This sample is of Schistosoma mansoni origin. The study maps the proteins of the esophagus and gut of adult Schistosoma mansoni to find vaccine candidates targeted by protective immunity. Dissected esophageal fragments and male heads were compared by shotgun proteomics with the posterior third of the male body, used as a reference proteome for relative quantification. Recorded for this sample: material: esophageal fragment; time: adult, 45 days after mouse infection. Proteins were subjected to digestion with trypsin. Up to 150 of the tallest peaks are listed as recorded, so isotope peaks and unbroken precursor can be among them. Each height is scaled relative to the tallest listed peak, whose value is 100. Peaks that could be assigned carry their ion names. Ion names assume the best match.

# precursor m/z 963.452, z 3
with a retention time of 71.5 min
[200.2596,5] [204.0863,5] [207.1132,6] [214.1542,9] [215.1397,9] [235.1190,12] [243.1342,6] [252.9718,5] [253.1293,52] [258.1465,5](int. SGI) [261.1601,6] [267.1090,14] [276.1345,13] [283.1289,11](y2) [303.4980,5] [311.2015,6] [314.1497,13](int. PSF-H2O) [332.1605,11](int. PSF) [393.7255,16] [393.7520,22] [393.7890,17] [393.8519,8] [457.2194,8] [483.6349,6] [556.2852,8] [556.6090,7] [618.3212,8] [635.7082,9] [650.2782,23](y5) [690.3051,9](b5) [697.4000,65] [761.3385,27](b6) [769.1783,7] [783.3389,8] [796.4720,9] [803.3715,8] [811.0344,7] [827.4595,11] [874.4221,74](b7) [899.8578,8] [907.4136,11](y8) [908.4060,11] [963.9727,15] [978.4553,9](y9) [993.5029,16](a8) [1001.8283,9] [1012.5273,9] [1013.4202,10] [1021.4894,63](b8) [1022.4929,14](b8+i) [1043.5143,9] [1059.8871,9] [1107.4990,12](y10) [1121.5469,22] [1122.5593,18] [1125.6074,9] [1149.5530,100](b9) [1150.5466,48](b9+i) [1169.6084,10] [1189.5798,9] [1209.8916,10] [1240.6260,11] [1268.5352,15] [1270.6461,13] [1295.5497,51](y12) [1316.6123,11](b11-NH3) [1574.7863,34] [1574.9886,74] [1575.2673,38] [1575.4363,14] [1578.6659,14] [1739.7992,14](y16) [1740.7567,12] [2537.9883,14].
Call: FRC[+57.0215]PEALFQPSFLGMEASGIHETTY (90%)
Calculated monoisotopic mass: 2887.3309 Da | Share of listed intensity explained: 40% | Bond coverage: 11 of 24 | Observed mass: 2887.334 Da | Termini: one end was not made by the enzyme